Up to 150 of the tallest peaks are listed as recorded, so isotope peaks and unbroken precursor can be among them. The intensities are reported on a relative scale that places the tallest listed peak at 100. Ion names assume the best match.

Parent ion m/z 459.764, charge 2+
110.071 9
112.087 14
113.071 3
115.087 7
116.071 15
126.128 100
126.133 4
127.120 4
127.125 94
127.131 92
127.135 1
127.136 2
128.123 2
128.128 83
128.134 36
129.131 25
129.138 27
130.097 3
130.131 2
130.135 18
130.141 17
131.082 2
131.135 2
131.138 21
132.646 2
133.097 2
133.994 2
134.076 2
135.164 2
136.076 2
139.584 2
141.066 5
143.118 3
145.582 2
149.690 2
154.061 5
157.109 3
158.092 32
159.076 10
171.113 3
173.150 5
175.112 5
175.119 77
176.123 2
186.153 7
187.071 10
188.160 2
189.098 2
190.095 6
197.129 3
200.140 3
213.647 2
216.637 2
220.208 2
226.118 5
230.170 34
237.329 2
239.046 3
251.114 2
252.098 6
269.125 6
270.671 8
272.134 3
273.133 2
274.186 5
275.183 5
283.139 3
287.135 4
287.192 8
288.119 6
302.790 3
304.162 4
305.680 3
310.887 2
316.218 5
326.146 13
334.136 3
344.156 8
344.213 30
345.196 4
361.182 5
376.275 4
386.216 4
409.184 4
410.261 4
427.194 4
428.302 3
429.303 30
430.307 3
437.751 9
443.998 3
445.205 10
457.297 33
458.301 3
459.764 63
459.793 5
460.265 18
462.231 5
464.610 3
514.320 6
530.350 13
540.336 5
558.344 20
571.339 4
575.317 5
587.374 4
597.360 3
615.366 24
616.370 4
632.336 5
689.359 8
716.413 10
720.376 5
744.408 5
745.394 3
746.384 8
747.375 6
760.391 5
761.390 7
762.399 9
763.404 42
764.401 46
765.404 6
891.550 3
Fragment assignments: imm. R-NH3 (112.087), tag reporter (126.128), tag reporter (126.133), tag reporter (127.120), tag reporter (127.125), tag reporter (127.131), tag reporter (127.135), tag reporter (127.136), tag reporter (128.123), tag reporter (128.128), tag reporter (128.134), tag reporter (129.131), tag reporter (129.138), tag reporter (130.131), tag reporter (130.135), tag reporter (130.141), int TG-CO (131.082), tag reporter (131.135), tag reporter (131.138), int TG-H2O (141.066), int GL-CO (143.118), y1-H2O+ (157.109), y1-NH3+ (158.092), int TG (159.076), int GL (171.113), y1+ (175.119), y1+ iso1 (176.123), int GE (187.071), intact tag (230.170), y2-NH3+ (287.135), b1+ (287.192), int TGE (288.119), y2+ (304.162), a2+ (316.218), y3-NH3+ (344.156), b2+ (344.213), y3+ (361.182), a3+ (429.303), a3+ iso1 (430.307), y4-NH3+ (445.205), b3+ (457.297), b3+ iso1 (458.301), precursor++ (459.764), precursor++ iso1 (460.265), y4+ (462.231), a4+ (530.350), b4-H2O+ (540.336), b4+ (558.344), y5+ (575.317), a5+ (587.374), b5-H2O+ (597.360), b5+ (615.366), b5+ iso1 (616.370), y6+ (632.336), a6+ (716.413), b6+ (744.408)
Candidate: (+229.16)-GGLTGER - secure
Calculated monoisotopic mass: 917.5133 Da
Explained intensity: 74%
Bonds covered: 6 of 6
Measured neutral mass: 917.513 Da

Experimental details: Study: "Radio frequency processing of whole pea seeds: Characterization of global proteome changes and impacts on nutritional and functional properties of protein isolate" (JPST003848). The sample analysed here came from Lathyrus oleraceus subsp. oleraceus. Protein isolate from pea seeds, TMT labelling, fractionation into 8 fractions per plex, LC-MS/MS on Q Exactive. Sample details: material: seed protein isolate. Digestion: trypsin. The mass spectrometer used was Q Exactive, with HCD as the fragmentation method.